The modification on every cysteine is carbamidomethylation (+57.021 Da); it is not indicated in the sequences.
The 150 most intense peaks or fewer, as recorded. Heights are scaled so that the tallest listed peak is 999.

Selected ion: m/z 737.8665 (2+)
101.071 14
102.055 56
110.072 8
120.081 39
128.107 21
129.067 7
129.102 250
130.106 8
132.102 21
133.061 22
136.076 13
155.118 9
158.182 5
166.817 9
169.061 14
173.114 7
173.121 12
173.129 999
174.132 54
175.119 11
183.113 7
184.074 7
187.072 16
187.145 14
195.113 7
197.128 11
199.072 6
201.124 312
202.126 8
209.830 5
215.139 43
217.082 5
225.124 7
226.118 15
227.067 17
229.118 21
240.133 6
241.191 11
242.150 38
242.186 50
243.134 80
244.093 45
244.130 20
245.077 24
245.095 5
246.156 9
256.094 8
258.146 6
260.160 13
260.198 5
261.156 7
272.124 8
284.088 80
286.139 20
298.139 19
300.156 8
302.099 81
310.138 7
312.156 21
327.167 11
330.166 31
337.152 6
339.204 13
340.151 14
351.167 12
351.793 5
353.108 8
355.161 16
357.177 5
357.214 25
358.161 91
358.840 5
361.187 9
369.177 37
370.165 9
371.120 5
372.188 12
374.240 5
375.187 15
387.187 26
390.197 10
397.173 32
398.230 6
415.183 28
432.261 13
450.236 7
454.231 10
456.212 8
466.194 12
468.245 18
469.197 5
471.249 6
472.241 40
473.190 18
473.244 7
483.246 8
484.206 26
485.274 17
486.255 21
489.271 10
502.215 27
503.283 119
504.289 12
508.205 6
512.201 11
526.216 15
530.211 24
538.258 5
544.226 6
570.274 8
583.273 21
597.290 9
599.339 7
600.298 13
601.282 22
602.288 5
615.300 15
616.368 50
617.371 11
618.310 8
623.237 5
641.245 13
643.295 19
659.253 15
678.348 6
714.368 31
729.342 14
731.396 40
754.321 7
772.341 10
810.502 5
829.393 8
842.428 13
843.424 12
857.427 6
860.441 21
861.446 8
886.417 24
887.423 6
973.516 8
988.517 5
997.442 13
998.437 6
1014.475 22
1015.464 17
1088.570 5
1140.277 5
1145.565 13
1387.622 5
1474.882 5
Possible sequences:
1) SLEGDLEDLKDQI, firm, 99%
Modified residues: none
Precursor mass error: -1.0 ppm
Explained intensity: 69%
Bonds covered: 11 of 12
From protein: Lamin-B1 (LMNB1, P20700)
Organism: Homo sapiens
Measured neutral mass: 1473.718 Da
Order not fixed by the main ion series: S1-L2
Matched peaks:
101.071  imm(Q)
102.055  imm(E)
132.102  y_1
169.061  int(EG-H2O)
173.129  a_2
174.132  a_2 isotope
183.113  b_2-H2O
187.072  int(EG)
201.124  b_2
202.126  b_2 isotope
217.082  int(ED-CO)
227.067  int(ED-H2O)
229.118  int(DL)
242.150  y_2-H2O
242.186  int(LK)
243.134  y_2-NH3
244.093  int(DQ)
244.130  int(KD)
245.077  int(ED)
245.095  int(DQ) isotope
260.160  y_2
284.088  int(EGD-H2O)
286.139  int(GDL)
300.156  int(LEG)
302.099  int(EGD)
312.156  b_3-H2O
330.166  b_3
357.177  y_3-H2O
357.214  int(DLK)
358.161  y_3-NH3
369.177  b_4-H2O
372.188  int(KDQ)
375.187  y_3
387.187  b_4
415.183  int(LEGD)
471.249  int(LEDL)
472.241  int(DLKD)
473.190  int(DLED)
473.244  int(DLKD) isotope
484.206  b_5-H2O
485.274  y_4-H2O
486.255  y_4-NH3
502.215  b_5
503.283  y_4
504.289  y_4 isotope
597.290  b_6-H2O
599.339  y_5-NH3
615.300  b_6
616.368  y_5
617.371  y_5 isotope
714.368  y_6-NH3
731.396  y_6
842.428  y_7-H2O
843.424  y_7-H2O isotope
860.441  y_7
861.446  y_7 isotope
973.516  y_8
1145.565  y_10

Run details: The sample was sourced from Homo sapiens. Fragmentation technique: HCD.